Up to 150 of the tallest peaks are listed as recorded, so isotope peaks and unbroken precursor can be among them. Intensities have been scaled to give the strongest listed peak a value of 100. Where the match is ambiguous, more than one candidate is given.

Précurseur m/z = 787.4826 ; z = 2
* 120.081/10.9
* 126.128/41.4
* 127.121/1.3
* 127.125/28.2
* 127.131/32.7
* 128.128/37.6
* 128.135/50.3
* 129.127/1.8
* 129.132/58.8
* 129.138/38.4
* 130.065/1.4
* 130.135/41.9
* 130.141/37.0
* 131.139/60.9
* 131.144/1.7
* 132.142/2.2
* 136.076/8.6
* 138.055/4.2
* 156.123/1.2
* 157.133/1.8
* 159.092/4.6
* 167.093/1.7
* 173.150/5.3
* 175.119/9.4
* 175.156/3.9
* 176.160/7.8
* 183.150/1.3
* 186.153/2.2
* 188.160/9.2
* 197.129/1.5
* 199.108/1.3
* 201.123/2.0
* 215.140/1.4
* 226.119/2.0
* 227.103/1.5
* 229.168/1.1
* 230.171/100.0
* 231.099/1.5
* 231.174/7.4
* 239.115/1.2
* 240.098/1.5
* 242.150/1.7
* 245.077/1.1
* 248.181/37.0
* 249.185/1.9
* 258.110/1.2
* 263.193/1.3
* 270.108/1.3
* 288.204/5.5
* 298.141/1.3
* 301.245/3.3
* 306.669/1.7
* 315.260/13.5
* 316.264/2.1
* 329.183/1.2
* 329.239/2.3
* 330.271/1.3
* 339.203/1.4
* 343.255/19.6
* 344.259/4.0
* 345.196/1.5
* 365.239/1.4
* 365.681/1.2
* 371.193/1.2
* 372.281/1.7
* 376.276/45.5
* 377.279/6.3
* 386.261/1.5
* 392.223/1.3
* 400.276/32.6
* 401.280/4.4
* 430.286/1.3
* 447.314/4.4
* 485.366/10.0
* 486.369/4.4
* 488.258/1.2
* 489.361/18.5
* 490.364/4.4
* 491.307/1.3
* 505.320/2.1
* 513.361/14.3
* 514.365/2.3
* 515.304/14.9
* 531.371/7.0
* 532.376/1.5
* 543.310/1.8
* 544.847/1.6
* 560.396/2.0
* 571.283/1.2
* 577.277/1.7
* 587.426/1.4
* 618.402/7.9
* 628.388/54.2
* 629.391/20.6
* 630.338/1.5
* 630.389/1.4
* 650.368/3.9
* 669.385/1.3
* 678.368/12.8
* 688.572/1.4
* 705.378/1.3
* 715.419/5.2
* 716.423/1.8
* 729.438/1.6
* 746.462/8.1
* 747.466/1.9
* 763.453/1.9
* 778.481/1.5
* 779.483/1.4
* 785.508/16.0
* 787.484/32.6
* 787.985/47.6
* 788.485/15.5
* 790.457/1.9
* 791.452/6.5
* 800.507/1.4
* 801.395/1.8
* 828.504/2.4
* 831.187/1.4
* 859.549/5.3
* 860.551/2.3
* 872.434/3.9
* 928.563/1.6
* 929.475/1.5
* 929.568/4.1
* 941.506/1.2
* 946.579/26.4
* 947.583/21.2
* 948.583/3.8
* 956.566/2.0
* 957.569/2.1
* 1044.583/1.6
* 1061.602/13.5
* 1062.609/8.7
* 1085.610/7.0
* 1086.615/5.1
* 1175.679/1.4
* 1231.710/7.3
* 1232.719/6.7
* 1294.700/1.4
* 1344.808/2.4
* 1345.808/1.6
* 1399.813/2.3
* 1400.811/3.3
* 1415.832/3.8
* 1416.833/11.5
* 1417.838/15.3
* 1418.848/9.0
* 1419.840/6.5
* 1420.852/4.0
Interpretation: [TMT6plex]-LGIN[Deamidated]SLQELK[TMT6plex] (secure, 99%)
Intensity explained: 77%
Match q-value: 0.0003
Protein match: Tumor protein D52 (TPD52, P55327)
Position in protein: 111-120
Protein's organism: Homo sapiens
Neutral mass: 1572.951 Da
Peak assignments: 126.128 is reporter, 127.121 is reporter, 127.125 is reporter, 127.131 is reporter, 128.128 is reporter, 128.135 is reporter, 129.127 is reporter, 129.132 is reporter, 129.138 is reporter, 130.135 is reporter, 130.141 is reporter, 131.139 is reporter, 131.144 is reporter, 132.142 is reporter isotope, 201.123 is internal-SL, 230.171 is tag ion, 231.174 is tag ion isotope, 240.098 is internal-QE-H2O, 242.150 is internal-LQ, 258.110 is internal-QE, 315.260 is a1, 316.264 is a1 isotope, 329.183 is internal-SLQ, 343.255 is b1, 344.259 is b1 isotope, 371.193 is internal-LQE, 372.281 is a2, 376.276 is y1, 377.279 is y1 isotope, 400.276 is b2, 401.280 is b2 isotope, 485.366 is a3, 486.369 is a3 isotope, 489.361 is y2, 490.364 is y2 isotope, 513.361 is b3, 514.365 is b3 isotope, 618.402 is y3, 628.388 is b4, 629.391 is b4 isotope, 630.389 is b4 2nd isotope, 715.419 is b5, 716.423 is b5 isotope, 729.438 is y4-NH3, 746.462 is y4, 747.466 is y4 isotope, 778.481 is p-H2O 2+, 787.484 is p 2+, 787.985 is p 2+ isotope, 788.485 is p 2+ 2nd isotope, 800.507 is a6, 828.504 is b6, 859.549 is y5, 860.551 is y5 isotope, 928.563 is y6-H2O, 946.579 is y6, 947.583 is y6 isotope, 948.583 is y6 2nd isotope, 956.566 is b7, 957.569 is b7 isotope, 1044.583 is y7-NH3, 1061.602 is y7, 1062.609 is y7 isotope, 1085.610 is b8, 1086.615 is b8 isotope, 1231.710 is y9, 1232.719 is y9 isotope

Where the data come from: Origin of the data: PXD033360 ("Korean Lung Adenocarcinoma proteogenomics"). Source species: Homo sapiens. Sample conditions: material: lung tissue; clinical group: never-smoker lung adenocarcinoma without EGFR or ALK alteration; extract: tryptic peptides, high-pH reversed-phase fraction, global proteome; fraction: 4. Cleavage enzyme: trypsin. The fragmentation method was HCD, and the measurements were made on Q Exactive.